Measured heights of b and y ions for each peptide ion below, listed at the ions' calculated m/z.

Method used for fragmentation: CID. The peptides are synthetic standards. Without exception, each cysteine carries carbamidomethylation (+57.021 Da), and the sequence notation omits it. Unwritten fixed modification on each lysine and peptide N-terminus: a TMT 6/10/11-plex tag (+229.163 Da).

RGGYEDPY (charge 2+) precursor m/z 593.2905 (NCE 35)
279.13	3	y(2)
396.71	2	b(5)(2+)
454.23	100	b(6)(2+)
502.75	1	b(7)(2+)
907.45	5	b(6)

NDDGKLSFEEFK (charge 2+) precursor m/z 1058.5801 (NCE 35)
344.21	2	b(1)
376.28	9	y(1)
459.24	11	b(2)
523.34	15	y(2)
574.27	33	b(3)
652.39	11	y(3)
668.37	1	b(8)(2+)
732.89	3	b(9)(2+)
743.44	2	y(8)(2+)
771.95	100	y(9)(2+)
781.43	6	y(4)
797.41	7	b(10)(2+)
829.46	22	y(10)(2+)
870.95	7	b(11)(2+)
886.98	8	y(11)(2+)
928.50	8	y(5)
988.55	11	b(5)
1015.53	19	y(6)
1101.63	8	b(6)
1128.61	11	y(7)
1188.66	3	b(7)
1335.73	3	b(8)
1464.77	9	b(9)
1485.87	2	y(8)
1542.89	35	y(9)
1593.82	9	b(10)
1657.92	8	y(10)
1740.88	6	b(11)
1772.95	1	y(11)

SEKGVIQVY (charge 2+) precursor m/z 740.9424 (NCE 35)
430.77	3	b(4)(2+)
446.24	2	b(2)
480.30	13	b(5)(2+)
536.84	19	b(6)(2+)
600.87	100	b(7)(2+)
650.41	54	b(8)(2+)
803.50	1	b(3)
860.52	1	b(4)
959.59	6	b(5)
1035.64	3	y(7)
1072.68	9	b(6)
1200.74	2	b(7)

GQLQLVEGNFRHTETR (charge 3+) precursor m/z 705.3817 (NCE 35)
276.17	25	y(2)
287.19	3	b(1)
400.21	3	y(6)(2+)
405.21	1	y(3)
415.25	8	b(2)
473.75	6	y(7)(2+)
506.26	12	y(4)
528.33	6	b(3)
530.77	3	y(8)(2+)
559.28	27	y(9)(2+)
623.80	9	y(10)(2+)
643.32	12	y(5)
656.39	14	b(4)
673.33	100	y(11)(2+)
729.88	3	y(12)(2+)
736.41	5	b(11)(2+)
769.48	14	b(5)
793.91	3	y(13)(2+)
799.42	3	y(6)
804.94	3	b(12)(2+)
850.45	4	y(14)(2+)
855.47	10	b(13)(2+)
868.55	9	b(6)
914.48	3	y(15)(2+)
919.99	84	b(14)(2+)
946.49	3	y(7)
970.51	23	b(15)(2+)
997.59	14	b(7)
1054.61	1	b(8)
1117.55	1	y(9)
1168.65	3	b(9)